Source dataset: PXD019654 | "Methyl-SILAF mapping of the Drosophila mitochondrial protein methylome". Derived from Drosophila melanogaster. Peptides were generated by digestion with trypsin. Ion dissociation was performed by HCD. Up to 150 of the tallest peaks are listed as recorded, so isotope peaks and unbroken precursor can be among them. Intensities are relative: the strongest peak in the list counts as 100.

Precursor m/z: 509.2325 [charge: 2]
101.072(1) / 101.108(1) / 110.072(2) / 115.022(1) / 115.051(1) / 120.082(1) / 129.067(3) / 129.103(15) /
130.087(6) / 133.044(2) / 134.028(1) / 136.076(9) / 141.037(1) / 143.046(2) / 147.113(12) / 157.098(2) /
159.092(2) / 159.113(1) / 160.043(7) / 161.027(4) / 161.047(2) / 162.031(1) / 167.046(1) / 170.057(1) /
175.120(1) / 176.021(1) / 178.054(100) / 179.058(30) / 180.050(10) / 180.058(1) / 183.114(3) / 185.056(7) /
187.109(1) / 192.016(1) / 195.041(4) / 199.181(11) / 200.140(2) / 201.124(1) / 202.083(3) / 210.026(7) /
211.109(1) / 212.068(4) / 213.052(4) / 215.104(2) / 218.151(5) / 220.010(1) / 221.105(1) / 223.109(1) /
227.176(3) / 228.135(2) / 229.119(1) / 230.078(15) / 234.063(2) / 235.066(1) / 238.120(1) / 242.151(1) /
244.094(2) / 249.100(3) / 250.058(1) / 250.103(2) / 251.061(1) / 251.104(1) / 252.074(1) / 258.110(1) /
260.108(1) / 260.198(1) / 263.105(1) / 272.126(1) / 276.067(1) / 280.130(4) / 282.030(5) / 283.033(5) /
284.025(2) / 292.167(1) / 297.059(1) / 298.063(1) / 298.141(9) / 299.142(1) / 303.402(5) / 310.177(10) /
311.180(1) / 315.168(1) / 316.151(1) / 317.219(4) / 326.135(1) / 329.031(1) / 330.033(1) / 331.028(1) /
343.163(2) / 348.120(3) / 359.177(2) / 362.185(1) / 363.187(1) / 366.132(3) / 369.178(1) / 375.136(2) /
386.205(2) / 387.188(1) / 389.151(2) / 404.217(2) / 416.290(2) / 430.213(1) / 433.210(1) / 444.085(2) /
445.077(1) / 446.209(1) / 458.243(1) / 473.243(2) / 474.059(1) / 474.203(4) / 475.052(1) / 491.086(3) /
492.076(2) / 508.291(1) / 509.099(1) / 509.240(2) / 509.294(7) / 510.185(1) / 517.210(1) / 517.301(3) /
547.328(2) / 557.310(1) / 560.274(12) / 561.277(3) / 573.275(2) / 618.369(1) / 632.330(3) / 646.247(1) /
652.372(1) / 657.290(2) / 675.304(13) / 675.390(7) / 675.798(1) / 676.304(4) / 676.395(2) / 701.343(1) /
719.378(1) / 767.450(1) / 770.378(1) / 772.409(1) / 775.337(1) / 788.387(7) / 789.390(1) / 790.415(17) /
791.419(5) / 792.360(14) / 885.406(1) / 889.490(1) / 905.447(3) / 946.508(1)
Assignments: 101.108 = imm. K; 129.103 = y(1)-H2O+; 130.087 = y(1)-NH3+; 136.076 = imm. Y; 147.113 = y(1)+; 202.083 = a(2)+; 212.068 = b(2)-H2O+; 213.052 = b(2)-NH3+; 230.078 = b(2)+; 272.126 = y(4)-NH3++; 292.167 = y(2)-H2O+; 298.141 = internal IDS-H2O; 299.142 = internal IDS-H2O M+1; 310.177 = y(2)+; 311.180 = y(2)+ M+1; 315.168 = a(3)+; 316.151 = internal IDS; 326.135 = b(3)-NH3+; 343.163 = b(3)+; 348.120 = internal DSY-H2O; 366.132 = internal DSY; 473.243 = y(3)+; 560.274 = y(4)+; 561.277 = y(4)+ M+1; 657.290 = y(5)-H2O+; 675.304 = y(5)+; 676.304 = y(5)+ M+1; 770.378 = y(6)-H2O+; 788.387 = y(6)+; 789.390 = y(6)+ M+1; 885.406 = y(7)-NH3+
Best hit: DNIDSYYK [0.99]
Modified residues: none | Matched intensity: 27% | Measured neutral mass: 1016.450 Da | Order taken from the database: D1-N2